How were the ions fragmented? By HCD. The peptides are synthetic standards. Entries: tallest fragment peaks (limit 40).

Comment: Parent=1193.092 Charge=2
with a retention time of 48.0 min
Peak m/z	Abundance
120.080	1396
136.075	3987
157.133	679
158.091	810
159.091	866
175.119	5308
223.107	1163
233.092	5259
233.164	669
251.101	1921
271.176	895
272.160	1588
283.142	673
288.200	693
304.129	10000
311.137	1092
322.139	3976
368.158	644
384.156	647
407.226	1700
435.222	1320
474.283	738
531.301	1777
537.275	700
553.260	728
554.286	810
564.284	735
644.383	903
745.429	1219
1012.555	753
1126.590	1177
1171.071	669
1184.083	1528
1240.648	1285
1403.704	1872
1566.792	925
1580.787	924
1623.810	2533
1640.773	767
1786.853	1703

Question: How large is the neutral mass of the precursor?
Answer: 2384.169 Da, where the mass equals 2 times (m/z − 1.00728).

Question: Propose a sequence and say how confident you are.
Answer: YSALFYGYYNNQRTIGWLR, very high

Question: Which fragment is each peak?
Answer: y1 at 175.119, y2 at 288.200, y3 at 474.283, y4 at 531.301, y5 at 644.383, y6 at 745.429, b2 at 251.101, b3 at 322.139, b4 at 435.222, y1-NH3 at 158.091, y2-NH3 at 271.176, y8-NH3 at 1012.555, y9-NH3 at 1126.590, y10-NH3 at 1240.648, y11-NH3 at 1403.704, y12-NH3 at 1566.792, y13-NH3 at 1623.810, y14-NH3 at 1786.853, b2-H2O at 233.092, b3-H2O at 304.129, b5-H2O at 564.284, a2 at 223.107, a4 at 407.226, p-H2O^2 at 1184.083, internal SAL at 272.160, internal FY-CO at 283.142, internal FY at 311.137, internal FYG at 368.158, internal YGY at 384.156, F immonium at 120.080, Y immonium at 136.075, W immonium at 159.091

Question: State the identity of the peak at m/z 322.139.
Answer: m/z 322.139 corresponds to b3, i.e. the first 3 residues (YSA), charge 1+.